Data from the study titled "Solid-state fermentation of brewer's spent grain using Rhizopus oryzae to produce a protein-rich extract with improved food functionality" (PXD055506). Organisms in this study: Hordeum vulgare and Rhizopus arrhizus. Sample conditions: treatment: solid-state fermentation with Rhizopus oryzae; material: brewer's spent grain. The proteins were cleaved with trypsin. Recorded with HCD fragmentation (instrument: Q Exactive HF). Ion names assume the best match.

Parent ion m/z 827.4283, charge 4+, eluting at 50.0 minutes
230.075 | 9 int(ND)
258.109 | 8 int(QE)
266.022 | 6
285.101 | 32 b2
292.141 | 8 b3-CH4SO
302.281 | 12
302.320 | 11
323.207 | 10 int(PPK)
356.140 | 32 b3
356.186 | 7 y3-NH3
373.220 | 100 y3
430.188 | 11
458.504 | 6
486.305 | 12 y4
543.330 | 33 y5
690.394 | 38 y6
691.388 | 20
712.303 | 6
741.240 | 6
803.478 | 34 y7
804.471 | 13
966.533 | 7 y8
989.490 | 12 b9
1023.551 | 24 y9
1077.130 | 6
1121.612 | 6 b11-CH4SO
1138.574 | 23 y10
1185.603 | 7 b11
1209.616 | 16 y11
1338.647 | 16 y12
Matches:
1. M(+15.99)HAPPKPDVPVITVNDLQEADGYLFGIPTR - 0.90
PTMs: oxidation on M1 | Calculated monoisotopic mass: 3305.6754 Da | Precursor mass error: +2.6 ppm | Matched intensity: 82% | Bonds covered: 14 of 29 | Observed mass: 3305.684 Da | Stretches of unproven order: M1-H2, P4-V9, P10-V11, I12-Q18, P28-R30